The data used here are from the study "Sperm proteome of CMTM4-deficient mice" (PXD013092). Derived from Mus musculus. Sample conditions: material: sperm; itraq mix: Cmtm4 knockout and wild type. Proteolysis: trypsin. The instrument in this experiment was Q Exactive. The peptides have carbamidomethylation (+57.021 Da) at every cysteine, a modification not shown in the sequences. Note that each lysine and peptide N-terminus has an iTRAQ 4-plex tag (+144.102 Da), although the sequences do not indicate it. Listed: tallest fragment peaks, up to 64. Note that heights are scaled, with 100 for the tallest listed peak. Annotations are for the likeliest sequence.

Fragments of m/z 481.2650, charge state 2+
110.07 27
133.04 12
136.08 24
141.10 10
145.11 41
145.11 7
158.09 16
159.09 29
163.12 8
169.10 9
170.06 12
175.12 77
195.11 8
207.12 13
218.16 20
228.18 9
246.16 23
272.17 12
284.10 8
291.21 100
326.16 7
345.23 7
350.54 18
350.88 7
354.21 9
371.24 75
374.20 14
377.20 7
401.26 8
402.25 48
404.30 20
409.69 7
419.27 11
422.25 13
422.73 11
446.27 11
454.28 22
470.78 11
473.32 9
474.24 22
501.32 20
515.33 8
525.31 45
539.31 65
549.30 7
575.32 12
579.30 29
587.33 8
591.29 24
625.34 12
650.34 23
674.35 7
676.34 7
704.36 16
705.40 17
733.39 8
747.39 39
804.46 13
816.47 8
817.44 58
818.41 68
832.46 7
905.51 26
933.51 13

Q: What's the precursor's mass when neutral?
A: From (m/z − 1.00728) × 2 we get 960.515 Da.

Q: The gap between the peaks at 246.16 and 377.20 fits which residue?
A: Between the peaks lies a gap of 131.04, matching methionine (M), for which the residue mass is 131.04.

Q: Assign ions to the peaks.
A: y1 (175.12) | y3 (371.24) | tag ion (145.11) | b4 (591.29) | b1 (246.16) | a1 (218.16) | y1-17 (158.09) | y3-17 (354.21) | b2 (377.20)

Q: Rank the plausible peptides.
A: TMVDPVR
Match probability: 85%
Competing matches: another sequence or form (15%)